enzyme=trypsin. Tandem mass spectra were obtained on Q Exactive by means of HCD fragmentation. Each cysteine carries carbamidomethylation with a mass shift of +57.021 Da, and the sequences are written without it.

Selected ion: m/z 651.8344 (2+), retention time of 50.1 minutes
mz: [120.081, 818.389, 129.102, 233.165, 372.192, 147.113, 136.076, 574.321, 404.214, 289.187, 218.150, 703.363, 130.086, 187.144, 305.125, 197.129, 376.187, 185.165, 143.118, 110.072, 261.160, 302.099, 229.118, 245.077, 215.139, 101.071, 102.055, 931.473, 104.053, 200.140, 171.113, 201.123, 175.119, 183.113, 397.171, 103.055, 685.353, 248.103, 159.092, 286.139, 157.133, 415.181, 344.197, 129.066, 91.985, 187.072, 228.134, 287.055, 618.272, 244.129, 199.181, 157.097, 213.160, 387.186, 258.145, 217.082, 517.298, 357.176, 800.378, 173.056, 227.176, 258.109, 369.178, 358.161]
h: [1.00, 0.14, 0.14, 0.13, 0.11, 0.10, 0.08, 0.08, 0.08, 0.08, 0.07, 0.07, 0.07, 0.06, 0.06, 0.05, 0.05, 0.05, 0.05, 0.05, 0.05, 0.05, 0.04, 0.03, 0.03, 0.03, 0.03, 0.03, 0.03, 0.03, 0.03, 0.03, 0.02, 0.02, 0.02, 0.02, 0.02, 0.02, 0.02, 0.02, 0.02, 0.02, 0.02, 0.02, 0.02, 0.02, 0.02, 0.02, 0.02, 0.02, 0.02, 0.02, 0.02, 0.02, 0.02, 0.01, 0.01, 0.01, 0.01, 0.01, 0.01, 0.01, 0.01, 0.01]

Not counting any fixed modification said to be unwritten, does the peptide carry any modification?
Yes, list cyclisation to pyroglutamate on the N-terminus.

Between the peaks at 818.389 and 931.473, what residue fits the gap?
For a gap of 113.084, the match is leucine or isoleucine (L/I), with residue mass 113.084.

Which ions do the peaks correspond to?
imm Q 101.071; imm E 102.055; imm F 120.081; y1-H2O 129.102; y1-NH3 130.086; int GI-CO 143.118; y1 147.113; int GI 171.113; int EG 187.072; a2 197.129; y2-H2O 200.140; y2-NH3 201.123; int DE-CO 217.082; y2 218.150; int LD 229.118; int IF-CO 233.165; int DE 245.077; int DAA 258.109; int IF 261.160; int GID 286.139; y3 289.187; int DEG 302.099; a3 344.197; int GIDA 357.176; int LDE 358.161; b3 372.192; int FLD 376.187; y4-NH3 387.186; y4 404.214; int LDEG 415.181; y5 517.298; y6 574.321; y7-H2O 685.353; y7 703.363; y8-H2O 800.378; y8 818.389; y9 931.473

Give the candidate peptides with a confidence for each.
[Gln->pyro-Glu]-QIFLDEGIDAAK, probability 0.99